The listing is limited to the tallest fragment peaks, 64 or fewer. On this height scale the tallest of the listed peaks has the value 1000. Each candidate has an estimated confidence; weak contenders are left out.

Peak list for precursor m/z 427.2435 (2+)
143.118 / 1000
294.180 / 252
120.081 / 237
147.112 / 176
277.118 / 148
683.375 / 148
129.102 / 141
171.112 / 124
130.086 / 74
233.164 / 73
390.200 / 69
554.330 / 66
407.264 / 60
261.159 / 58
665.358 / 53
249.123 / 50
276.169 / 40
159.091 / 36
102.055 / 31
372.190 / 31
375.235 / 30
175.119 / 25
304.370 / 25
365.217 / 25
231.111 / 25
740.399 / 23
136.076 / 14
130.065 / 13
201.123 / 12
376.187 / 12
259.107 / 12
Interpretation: IDFLAFK
Confidence: 65%
Alternatives: LFAEVFK (15%); IDAFLFK (10%)
The evidence is split between these peptides.
Precursor neutral mass: 852.472 Da
What each peak is, taking the likeliest candidate:
143.118 / 1000 = unassigned
294.180 / 252 = y2
120.081 / 237 = imm. F
147.112 / 176 = y1
277.118 / 148 = unassigned
683.375 / 148 = unassigned
129.102 / 141 = y1-H2O
171.112 / 124 = unassigned
130.086 / 74 = y1-NH3
233.164 / 73 = unassigned
390.200 / 69 = unassigned
554.330 / 66 = unassigned
407.264 / 60 = unassigned
261.159 / 58 = unassigned
665.358 / 53 = unassigned
249.123 / 50 = unassigned
276.169 / 40 = y2-H2O
159.091 / 36 = unassigned
102.055 / 31 = unassigned
372.190 / 31 = unassigned
375.235 / 30 = unassigned
175.119 / 25 = unassigned
304.370 / 25 = unassigned
365.217 / 25 = y3
231.111 / 25 = unassigned
740.399 / 23 = y6
136.076 / 14 = unassigned
130.065 / 13 = unassigned
201.123 / 12 = a2
376.187 / 12 = b3
259.107 / 12 = unassigned

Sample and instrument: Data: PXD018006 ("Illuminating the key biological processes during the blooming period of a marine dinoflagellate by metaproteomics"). Taxonomy: Prorocentrum donghaiense. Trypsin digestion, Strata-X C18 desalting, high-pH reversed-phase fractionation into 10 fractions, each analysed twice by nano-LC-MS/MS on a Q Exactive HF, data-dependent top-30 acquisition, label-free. Sample conditions: material: cells (field phytoplankton); setting: coastal sea, dinoflagellate bloom area; extract: tryptic peptides, high-pH reversed-phase fraction. Digestion enzyme: trypsin. Instrument: Q Exactive HF; fragmentation: HCD.